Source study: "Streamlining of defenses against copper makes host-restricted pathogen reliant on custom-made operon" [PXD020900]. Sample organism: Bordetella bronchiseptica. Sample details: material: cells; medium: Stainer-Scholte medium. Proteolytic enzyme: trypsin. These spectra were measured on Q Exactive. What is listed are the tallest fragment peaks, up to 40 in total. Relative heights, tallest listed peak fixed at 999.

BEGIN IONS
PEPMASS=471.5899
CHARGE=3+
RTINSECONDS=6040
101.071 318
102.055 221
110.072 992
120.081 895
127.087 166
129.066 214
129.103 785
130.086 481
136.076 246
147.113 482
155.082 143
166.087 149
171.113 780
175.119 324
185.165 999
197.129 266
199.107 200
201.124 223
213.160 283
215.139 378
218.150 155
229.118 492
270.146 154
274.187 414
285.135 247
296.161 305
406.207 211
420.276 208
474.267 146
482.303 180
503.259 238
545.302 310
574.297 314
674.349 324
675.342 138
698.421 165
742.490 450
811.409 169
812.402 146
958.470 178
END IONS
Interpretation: IVEIFHEAGAQAK
Estimated confidence: 99%
Other contenders: none found
Calculated mass: 1411.7460 Da | Precursor error: +1.3 ppm | Observed mass: 1411.748 Da
Assignments: {"185.17": "a2", "110.07": "Imm-H", "120.08": "Imm-F", "129.10": "y1-H2O", "229.12": "VE internal", "147.11": "y1", "130.09": "y1-NH3", "674.35": "y7", "101.07": "Imm-Q", "545.30": "y6", "213.16": "b2", "285.14": "FH internal", "201.12": "y2-NH3", "102.06": "Imm-E", "129.07": "AG internal", "406.21": "y8^2", "958.47": "y9", "811.41": "y8", "218.15": "y2", "474.27": "y5"}